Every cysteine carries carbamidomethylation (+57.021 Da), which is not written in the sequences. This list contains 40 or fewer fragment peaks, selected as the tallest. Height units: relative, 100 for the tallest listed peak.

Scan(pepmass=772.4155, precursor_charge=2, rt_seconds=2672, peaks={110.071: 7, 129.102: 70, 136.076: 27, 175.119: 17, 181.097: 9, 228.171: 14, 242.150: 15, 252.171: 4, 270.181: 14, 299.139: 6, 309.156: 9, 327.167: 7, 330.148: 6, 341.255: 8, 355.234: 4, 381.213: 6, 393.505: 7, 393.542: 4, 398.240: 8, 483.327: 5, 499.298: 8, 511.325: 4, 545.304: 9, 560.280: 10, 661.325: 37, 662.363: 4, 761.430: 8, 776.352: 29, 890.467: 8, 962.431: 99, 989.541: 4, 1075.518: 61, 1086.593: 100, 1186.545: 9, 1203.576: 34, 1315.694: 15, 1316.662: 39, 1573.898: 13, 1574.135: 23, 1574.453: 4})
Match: VKIQIWDTAGQER - 50%; VKLQIWDTAGQER - 50%
I/L variants: identical fragment masses.
Annotated peaks (top candidate): 175.119 is y1, 560.280 is y5, 661.325 is y6, 776.352 is y7, 962.431 is y8, 1075.518 is y9, 1203.576 is y10, 1316.662 is y11, 228.171 is b2, 341.255 is b3, 1186.545 is y10-NH3, 242.150 is int(IQ), 355.234 is int(IQI), 483.327 is int(KIQI)

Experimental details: Organism of origin: Schistosoma mansoni. Recorded for this sample: material: esophageal fragment; time: adult, 45 days after mouse infection. Digestion: trypsin.